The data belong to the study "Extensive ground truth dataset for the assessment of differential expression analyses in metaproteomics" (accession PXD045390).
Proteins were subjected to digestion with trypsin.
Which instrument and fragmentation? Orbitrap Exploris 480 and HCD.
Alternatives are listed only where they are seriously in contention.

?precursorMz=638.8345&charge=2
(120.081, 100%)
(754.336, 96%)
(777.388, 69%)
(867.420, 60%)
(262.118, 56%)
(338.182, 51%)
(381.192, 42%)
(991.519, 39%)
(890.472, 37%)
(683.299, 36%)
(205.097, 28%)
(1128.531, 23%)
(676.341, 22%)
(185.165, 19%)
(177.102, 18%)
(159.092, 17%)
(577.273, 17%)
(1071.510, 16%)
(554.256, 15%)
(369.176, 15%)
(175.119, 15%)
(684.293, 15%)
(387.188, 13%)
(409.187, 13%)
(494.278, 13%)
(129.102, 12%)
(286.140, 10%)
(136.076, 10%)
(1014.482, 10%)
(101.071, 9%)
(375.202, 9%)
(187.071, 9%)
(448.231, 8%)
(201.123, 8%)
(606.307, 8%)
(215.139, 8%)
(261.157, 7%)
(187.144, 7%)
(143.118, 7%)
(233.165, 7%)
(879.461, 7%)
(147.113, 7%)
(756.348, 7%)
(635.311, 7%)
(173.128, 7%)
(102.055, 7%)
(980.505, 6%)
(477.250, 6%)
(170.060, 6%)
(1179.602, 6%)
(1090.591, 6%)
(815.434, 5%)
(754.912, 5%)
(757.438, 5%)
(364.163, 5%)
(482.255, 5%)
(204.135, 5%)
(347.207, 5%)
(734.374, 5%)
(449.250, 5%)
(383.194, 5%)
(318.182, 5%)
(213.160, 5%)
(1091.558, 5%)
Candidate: ADVTLTVESWR
Estimated probability: 0.99
Error: +6.7 ppm | Share of listed intensity explained: 26% | Precursor neutral mass: 1275.654 Da | Specificity: one end was not made by the enzyme | Stretches of unproven order: A1-D2, S9-W10
Marked peaks: 777.388 -> y6, 991.519 -> y8, 890.472 -> y7, 676.341 -> y5, 159.092 -> Imm-W, 577.273 -> y4, 369.176 -> b4-18, 175.119 -> y1, 387.188 -> b4, 286.140 -> b3, 187.071 -> b2, 448.231 -> y3, 102.055 -> Imm-E, 1090.591 -> y9